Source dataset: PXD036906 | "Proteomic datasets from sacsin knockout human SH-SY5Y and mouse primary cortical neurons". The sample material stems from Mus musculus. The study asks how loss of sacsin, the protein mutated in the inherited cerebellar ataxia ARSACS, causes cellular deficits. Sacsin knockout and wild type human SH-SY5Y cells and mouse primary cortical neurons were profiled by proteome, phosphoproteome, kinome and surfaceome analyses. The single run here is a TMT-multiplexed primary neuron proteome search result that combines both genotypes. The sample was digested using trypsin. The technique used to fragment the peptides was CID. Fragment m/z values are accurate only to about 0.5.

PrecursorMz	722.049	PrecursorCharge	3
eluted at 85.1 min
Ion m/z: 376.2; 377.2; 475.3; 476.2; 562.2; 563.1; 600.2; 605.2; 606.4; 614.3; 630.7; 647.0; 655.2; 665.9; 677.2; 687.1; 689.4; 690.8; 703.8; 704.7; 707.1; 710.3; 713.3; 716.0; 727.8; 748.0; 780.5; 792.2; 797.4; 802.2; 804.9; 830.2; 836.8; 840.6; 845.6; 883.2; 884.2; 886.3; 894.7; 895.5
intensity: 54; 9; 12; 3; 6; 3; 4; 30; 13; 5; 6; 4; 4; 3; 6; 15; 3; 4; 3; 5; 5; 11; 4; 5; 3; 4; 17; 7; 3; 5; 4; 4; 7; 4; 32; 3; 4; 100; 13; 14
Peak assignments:
y1+ +K[+229.1629]: 376.2
y2+ +V: 475.3
y3+ +S: 562.2
y4+ +D: 677.2
y5+ +D: 792.2
y11++: 780.5
b3+ +[+229.1629]-EFV: 605.2
b9++: 687.1
b12++ +DDS: 845.6
b13++ or y13-H2O++: 894.7
y1+ isotope: 377.2
y2+ isotope: 476.2
y3+ isotope: 563.1
b3+ isotope: 606.4
Proposed peptide: [+229.1629]-EFVPWQQDLDDSVK[+229.1629] - 99%
PTMs: a TMT 6/10/11-plex tag on the N-terminus and a TMT 6/10/11-plex tag on K14; Formula: C93[13C]8H152N20[15N]2O30; Calculated mass: 2163.1254 Da; Share of listed intensity explained: 50%; Cleavages seen: 6 of 13; Observed mass: 2163.125 Da; Residues whose order the peaks leave open: E1-V3, P4-L9